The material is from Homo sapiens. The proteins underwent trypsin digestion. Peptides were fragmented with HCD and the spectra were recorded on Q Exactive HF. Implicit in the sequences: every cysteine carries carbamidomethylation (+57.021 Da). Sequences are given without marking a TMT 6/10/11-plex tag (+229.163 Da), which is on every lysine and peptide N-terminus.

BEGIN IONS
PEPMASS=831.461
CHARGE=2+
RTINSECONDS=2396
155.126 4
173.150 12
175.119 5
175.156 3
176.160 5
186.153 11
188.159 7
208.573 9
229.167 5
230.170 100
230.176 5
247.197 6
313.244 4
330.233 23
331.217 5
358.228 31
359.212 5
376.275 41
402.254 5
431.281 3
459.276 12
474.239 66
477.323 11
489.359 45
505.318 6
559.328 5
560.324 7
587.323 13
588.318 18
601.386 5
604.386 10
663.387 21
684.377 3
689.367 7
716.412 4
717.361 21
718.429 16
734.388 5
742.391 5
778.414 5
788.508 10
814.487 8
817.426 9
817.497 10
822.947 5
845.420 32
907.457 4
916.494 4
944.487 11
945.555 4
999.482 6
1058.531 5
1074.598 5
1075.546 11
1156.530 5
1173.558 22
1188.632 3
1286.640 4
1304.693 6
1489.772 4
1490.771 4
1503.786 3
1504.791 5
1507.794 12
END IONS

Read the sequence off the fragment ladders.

For the precursor at m/z 831.461 in charge state 2+, the neutral mass is 1660.907 Da.

Take water plus a proton (19.018) as the start and read the y series from the C-terminus:
y1 376.275: +357.257 = K(+229.16)
y2 489.359: +113.084 = L/I
y3 604.386: +115.027 = D
y4 718.429: +114.043 = N
y5 817.497: +99.068 = V
y6 945.555: +128.058 = Q
y7 1074.598: +129.043 = E
y9 1304.693: +230.095 = a gap consistent with E + T, or M + V
How far from the last y ion to MH+? 357.22 = Q with the terminal +229.16

b fragments, read from the N-terminus, starting with one proton (1.007):
b1 358.228: +357.221 = Q with the terminal +229.16
b2 459.276: +101.048 = T
b3 588.318: +129.042 = E
b4 717.361: +129.043 = E
b5 845.420: +128.059 = Q
b6 944.487: +99.067 = V
b7 1058.531: +114.044 = N
b8 1173.558: +115.027 = D
b9 1286.640: +113.082 = L/I
Between the last b ion and the whole peptide (MH+ - H2O): 357.26 = K(+229.16)

The peptide matched here is QTEEQVNDLK; its mass is calculated as 1660.904 Da. The masses do not tell L from I, so that choice is not read from the ladders.

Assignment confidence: 0.99
Fragment assignments: {"230.17": "whole tag", "330.23": "a1", "358.23": "b1", "376.28": "y1", "431.28": "a2", "459.28": "b2", "489.36": "y2", "560.32": "a3", "588.32": "b3", "604.39": "y3", "689.37": "a4", "717.36": "b4", "718.43": "y4", "817.43": "a5", "817.50": "y5", "822.95": "precursor-NH3^2+", "845.42": "b5", "916.49": "a6", "944.49": "b6", "945.56": "y6", "1058.53": "b7", "1074.60": "y7", "1156.53": "b8-NH3", "1173.56": "b8", "1286.64": "b9", "1304.69": "y9"}